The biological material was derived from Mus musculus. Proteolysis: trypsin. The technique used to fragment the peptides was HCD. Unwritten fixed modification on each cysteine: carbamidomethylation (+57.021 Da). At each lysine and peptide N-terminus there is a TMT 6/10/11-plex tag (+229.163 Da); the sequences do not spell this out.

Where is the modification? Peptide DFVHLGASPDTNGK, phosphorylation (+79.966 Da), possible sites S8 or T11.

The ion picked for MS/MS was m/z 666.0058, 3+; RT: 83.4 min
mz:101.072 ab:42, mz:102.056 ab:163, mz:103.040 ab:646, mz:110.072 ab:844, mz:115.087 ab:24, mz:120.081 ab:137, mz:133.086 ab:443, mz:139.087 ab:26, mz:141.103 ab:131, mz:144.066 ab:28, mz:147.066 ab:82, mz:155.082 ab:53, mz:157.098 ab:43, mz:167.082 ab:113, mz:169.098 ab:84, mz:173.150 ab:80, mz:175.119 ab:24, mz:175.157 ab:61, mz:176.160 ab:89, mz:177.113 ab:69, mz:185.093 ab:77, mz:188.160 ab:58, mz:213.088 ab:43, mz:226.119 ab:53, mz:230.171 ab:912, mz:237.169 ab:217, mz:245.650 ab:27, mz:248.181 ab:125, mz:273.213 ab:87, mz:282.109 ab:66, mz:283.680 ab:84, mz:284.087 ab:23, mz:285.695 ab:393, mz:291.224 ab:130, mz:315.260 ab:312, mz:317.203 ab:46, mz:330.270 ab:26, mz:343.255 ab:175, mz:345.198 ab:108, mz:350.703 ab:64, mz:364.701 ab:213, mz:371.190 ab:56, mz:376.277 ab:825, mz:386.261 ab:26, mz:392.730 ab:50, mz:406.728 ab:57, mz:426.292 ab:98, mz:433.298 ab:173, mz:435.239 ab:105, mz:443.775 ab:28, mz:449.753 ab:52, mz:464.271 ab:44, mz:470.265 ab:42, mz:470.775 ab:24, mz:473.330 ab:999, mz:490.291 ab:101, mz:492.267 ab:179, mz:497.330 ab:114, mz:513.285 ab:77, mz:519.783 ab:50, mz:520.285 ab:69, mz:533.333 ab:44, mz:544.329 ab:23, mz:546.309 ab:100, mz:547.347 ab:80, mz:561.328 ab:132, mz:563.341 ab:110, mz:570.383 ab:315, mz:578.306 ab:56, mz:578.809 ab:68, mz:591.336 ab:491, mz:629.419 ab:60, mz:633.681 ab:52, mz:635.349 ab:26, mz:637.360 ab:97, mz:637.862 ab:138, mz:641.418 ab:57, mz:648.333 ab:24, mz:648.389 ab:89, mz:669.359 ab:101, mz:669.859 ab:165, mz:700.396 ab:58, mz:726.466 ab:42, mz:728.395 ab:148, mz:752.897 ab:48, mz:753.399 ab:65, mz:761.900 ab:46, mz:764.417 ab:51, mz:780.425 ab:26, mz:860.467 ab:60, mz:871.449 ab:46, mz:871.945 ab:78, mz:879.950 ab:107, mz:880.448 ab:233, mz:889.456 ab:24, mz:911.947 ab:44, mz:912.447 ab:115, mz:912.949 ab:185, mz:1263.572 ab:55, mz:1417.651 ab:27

Checked against y4+ at 648.389 and y6+ at 860.467: S8 fits, no fit for T11. S8 is the modified position, so the peptide reads DFVHLGAS[Phospho]PDTNGK.

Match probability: 99%
Ions assigned:
y1+ 376.28
y2+ 433.30
y3+ 547.35
y4+ 648.39
y6+ 860.47
b1+ 345.20
b2+ 492.27
b3+ 591.34
b4+ 728.40
b4++ 364.70
b6++ 449.75
b8-H3PO4++ 519.78
a1+ 317.20
a2+ 464.27
a3+ 563.34
a4+ 700.40
Imm-H 110.07
Imm-F 120.08
intact tag 230.17